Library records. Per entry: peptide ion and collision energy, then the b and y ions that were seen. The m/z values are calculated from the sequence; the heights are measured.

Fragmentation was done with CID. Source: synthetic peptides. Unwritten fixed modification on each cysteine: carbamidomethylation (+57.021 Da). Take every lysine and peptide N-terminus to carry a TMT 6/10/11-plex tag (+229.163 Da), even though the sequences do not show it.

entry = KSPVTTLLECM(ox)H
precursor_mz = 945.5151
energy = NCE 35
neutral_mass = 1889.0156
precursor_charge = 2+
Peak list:
* (536.842,200) b_6++
* (587.428,599) b_1
* (593.384,400) b_7++
* (649.926,200) b_8++
* (674.460,200) b_2
* (705.269,200) y_5
* (714.447,799) b_9++
* (794.463,999) b_10++
* (818.354,200) y_6
* (867.980,400) b_11++
* (870.581,400) b_4
* (919.401,400) y_7
* (1185.761,400) b_7
* (1298.845,400) b_8
* (1427.887,200) b_9

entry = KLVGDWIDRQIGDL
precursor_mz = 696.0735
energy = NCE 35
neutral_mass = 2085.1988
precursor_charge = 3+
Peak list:
* (247.129,10) y_2
* (294.218,90) b_1++
* (350.760,120) b_2++
* (351.201,50) y_6++
* (400.294,200) b_3++
* (428.805,70) b_4++
* (486.318,999) b_5++
* (545.293,20) y_5
* (558.296,10) y_9++
* (579.358,190) b_6++
* (587.428,40) b_1
* (615.809,20) y_10++
* (635.900,170) b_7++
* (644.320,60) y_11++
* (700.512,20) b_2
* (701.394,100) y_6
* (750.396,30) y_13++
* (771.464,90) b_9++
* (799.581,40) b_3
* (816.421,100) y_7
* (835.493,70) b_10++
* (856.602,10) b_4
* (892.035,40) b_11++
* (920.546,70) b_12++
* (929.505,80) y_8
* (971.629,50) b_5
* (978.059,50) b_13++
* (1115.584,260) y_9
* (1157.708,20) b_6
* (1230.611,20) y_10
* (1287.633,80) y_11
* (1386.701,20) y_12

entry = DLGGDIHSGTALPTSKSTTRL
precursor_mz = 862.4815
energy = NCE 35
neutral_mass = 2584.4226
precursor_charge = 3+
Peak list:
* (345.197,140) b_1
* (389.251,10) y_3
* (458.281,60) b_2
* (469.251,120) b_7++
* (490.298,20) y_4
* (512.767,80) b_8++
* (515.303,40) b_3
* (541.277,70) b_9++
* (561.838,20) y_8++
* (572.324,30) b_4
* (577.330,50) y_5
* (591.801,100) b_10++
* (610.364,260) y_9++
* (627.320,130) b_11++
* (666.906,80) y_10++
* (683.862,220) b_12++
* (687.351,989) b_5
* (702.425,40) y_11++
* (732.388,20) b_13++
* (752.948,20) y_12++
* (781.459,50) y_13++
* (782.912,30) b_14++
* (800.435,280) b_6
* (824.975,999) y_14++
* (826.428,240) b_15++
* (893.505,210) y_15++
* (934.588,20) y_6
* (937.494,100) b_7
* (950.047,899) y_16++
* (1005.057,30) b_16++
* (1007.560,40) y_17++
* (1021.620,30) y_7
* (1024.526,30) b_8
* (1036.071,30) y_18++
* (1048.573,20) b_17++
* (1064.582,170) y_19++
* (1081.548,30) b_9
* (1099.097,40) b_18++
* (1121.124,250) y_20++
* (1122.668,190) y_8
* (1149.621,20) b_19++
* (1182.595,10) b_10
* (1219.721,649) y_9
* (1253.632,30) b_11
* (1332.805,100) y_10
* (1366.716,40) b_12
* (1403.842,40) y_11
* (1561.911,30) y_13
* (1648.943,30) y_14
* (1651.849,10) b_15

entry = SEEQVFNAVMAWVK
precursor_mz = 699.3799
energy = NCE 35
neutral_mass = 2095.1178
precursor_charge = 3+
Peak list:
* (376.276,999) y_1
* (432.254,33) y_5++
* (475.344,770) y_2
* (481.788,33) y_6++
* (575.287,33) b_3
* (647.863,16) y_9++
* (661.423,622) y_3
* (732.461,131) y_4
* (802.414,49) b_5
* (863.501,164) y_5
* (962.569,49) y_6
* (1134.563,16) b_8
* (1233.631,33) b_9
* (1364.672,16) b_10
* (1435.709,16) b_11

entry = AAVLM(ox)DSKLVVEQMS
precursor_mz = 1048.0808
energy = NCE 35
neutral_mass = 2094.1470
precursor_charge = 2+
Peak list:
* (301.207,40) b_1
* (365.149,10) y_3
* (372.244,80) b_2
* (471.313,150) b_3
* (584.397,140) b_4
* (593.260,20) y_5
* (645.878,120) b_8++
* (682.868,10) y_10++
* (692.328,10) y_6
* (702.420,190) b_9++
* (731.432,320) b_5
* (751.954,490) b_10++
* (756.386,50) y_11++
* (801.489,350) b_11++
* (805.412,20) y_7
* (812.928,20) y_12++
* (846.459,380) b_6
* (862.462,20) y_13++
* (866.010,549) b_12++
* (897.981,779) y_14++
* (930.039,999) b_13++
* (933.491,40) b_7
* (995.560,679) b_14++
* (1162.670,20) y_8
* (1249.702,390) y_9
* (1290.749,50) b_8
* (1364.729,50) y_10
* (1403.833,50) b_9
* (1502.902,50) b_10
* (1511.765,50) y_11
* (1601.970,40) b_11
* (1624.849,40) y_12
* (1723.917,10) y_13
* (1731.013,30) b_12
* (1794.954,20) y_14

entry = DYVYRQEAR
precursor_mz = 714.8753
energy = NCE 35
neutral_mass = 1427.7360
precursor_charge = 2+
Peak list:
* (246.156,200) y_2
* (345.197,110) b_1
* (463.750,10) b_5++
* (503.257,50) y_4
* (508.260,20) b_2
* (542.780,999) y_8++
* (592.301,50) b_7++
* (607.329,80) b_3
* (627.819,80) b_8++
* (659.358,30) y_5
* (770.392,20) b_4
* (822.422,20) y_6
* (926.493,40) b_5
* (1054.552,20) b_6
* (1084.553,100) y_8
* (1183.594,330) b_7
* (1254.632,80) b_8

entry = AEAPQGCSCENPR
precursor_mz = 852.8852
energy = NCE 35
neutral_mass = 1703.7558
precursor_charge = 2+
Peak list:
* (272.172,60) y_2
* (301.207,180) b_1
* (386.215,120) y_3
* (430.250,669) b_2
* (501.287,500) b_3
* (515.257,20) y_4
* (554.219,10) y_9++
* (598.340,30) b_4
* (602.745,70) y_10++
* (675.288,60) y_5
* (726.398,170) b_5
* (762.320,150) y_6
* (783.420,110) b_6
* (922.351,70) y_7
* (943.451,110) b_7
* (979.372,210) y_8
* (1030.483,80) b_8
* (1107.431,50) y_9
* (1190.513,30) b_9
* (1204.483,999) y_10
* (1275.521,539) y_11
* (1319.556,200) b_10
* (1404.563,190) y_12
* (1433.599,230) b_11
* (1530.651,40) b_12

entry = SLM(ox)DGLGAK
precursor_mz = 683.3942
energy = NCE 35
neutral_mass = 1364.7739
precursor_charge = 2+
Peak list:
* (317.202,152) b_1
* (376.276,237) y_1
* (430.286,186) b_2
* (447.313,152) y_2
* (468.755,17) y_7++
* (504.334,491) y_3
* (525.297,51) y_8++
* (577.322,169) b_3
* (617.418,203) y_4
* (692.349,999) b_4
* (749.370,51) b_5
* (789.467,203) y_6
* (862.454,203) b_6
* (919.476,85) b_7
* (936.502,135) y_7
* (990.513,135) b_8
* (1049.586,85) y_8

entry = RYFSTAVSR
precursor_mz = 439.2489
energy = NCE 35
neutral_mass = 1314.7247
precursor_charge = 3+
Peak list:
* (131.579,38) y_2++
* (175.119,339) y_1
* (193.639,132) b_1++
* (262.151,151) y_2
* (267.156,38) y_5++
* (275.171,94) b_2++
* (310.672,19) y_6++
* (348.705,75) b_3++
* (361.219,547) y_3
* (384.206,94) y_7++
* (386.271,94) b_1
* (392.221,189) b_4++
* (432.257,547) y_4
* (442.745,75) b_5++
* (465.738,57) y_8++
* (478.264,754) b_6++
* (527.798,999) b_7++
* (533.304,565) y_5
* (549.335,170) b_2
* (571.314,641) b_8++
* (620.336,245) y_6
* (696.403,19) b_3
* (767.405,94) y_7
* (930.468,38) y_8
* (955.520,75) b_6

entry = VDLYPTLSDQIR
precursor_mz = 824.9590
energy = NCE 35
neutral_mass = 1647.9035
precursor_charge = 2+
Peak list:
* (288.203,10) y_2
* (329.239,150) b_1
* (416.262,539) y_3
* (444.266,999) b_2
* (531.289,40) y_4
* (557.350,470) b_3
* (618.321,60) y_5
* (720.413,899) b_4
* (731.405,50) y_6
* (817.466,90) b_5
* (832.452,20) y_7
* (918.513,80) b_6
* (929.505,889) y_8
* (1031.597,120) b_7
* (1092.568,310) y_9
* (1118.630,40) b_8
* (1205.652,599) y_10
* (1233.656,809) b_9
* (1320.679,260) y_11
* (1361.715,60) b_10
* (1474.799,140) b_11

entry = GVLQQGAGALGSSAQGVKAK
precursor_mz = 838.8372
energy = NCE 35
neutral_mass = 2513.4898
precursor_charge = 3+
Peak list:
* (287.192,91) b_1
* (376.276,381) y_1
* (386.260,291) b_2
* (402.789,54) y_3++
* (447.313,218) y_2
* (452.323,54) y_4++
* (480.834,200) y_5++
* (499.344,363) b_3
* (544.863,182) y_6++
* (580.382,236) y_7++
* (623.898,182) y_8++
* (627.403,436) b_4
* (667.414,164) y_9++
* (695.925,563) y_10++
* (752.467,381) y_11++
* (755.461,490) b_5
* (787.985,436) y_12++
* (804.571,509) y_3
* (812.483,291) b_6
* (816.496,999) y_13++
* (852.014,73) y_14++
* (880.525,690) y_15++
* (883.520,472) b_7
* (903.639,127) y_4
* (940.541,200) b_8
* (944.554,418) y_16++
* (960.661,509) y_5
* (1008.584,327) y_17++
* (1011.578,436) b_9
* (1034.599,327) b_18++
* (1065.126,272) y_18++
* (1070.118,545) b_19++
* (1088.719,164) y_6
* (1124.662,309) b_10
* (1159.756,164) y_7
* (1181.684,182) b_11
* (1246.788,109) y_8
* (1268.716,73) b_12
* (1333.820,91) y_9
* (1355.748,91) b_13
* (1390.842,236) y_10
* (1426.785,73) b_14
* (1503.926,54) y_11
* (1554.844,73) b_15
* (1611.865,36) b_16
* (1631.984,54) y_13
* (1710.934,73) b_17

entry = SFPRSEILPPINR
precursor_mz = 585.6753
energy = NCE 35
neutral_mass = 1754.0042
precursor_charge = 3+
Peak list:
* (175.119,90) y_1
* (250.153,20) y_4++
* (289.162,50) y_2
* (298.679,170) y_5++
* (317.202,80) b_1
* (355.221,20) y_6++
* (359.216,320) b_4++
* (402.246,100) y_3
* (411.763,70) y_7++
* (464.271,230) b_2
* (467.253,999) b_6++
* (499.299,240) y_4
* (519.801,50) y_9++
* (523.795,350) b_7++
* (561.323,80) b_3
* (596.352,729) y_5
* (597.851,220) y_10++
* (628.864,360) b_9++
* (646.378,120) y_11++
* (677.390,290) b_10++
* (709.436,220) y_6
* (717.424,10) b_4
* (719.912,190) y_12++
* (733.932,569) b_11++
* (790.954,799) b_12++
* (804.457,30) b_5
* (822.520,360) y_7
* (933.499,40) b_6
* (951.562,50) y_8
* (1038.594,160) y_9
* (1046.583,40) b_7
* (1159.667,130) b_8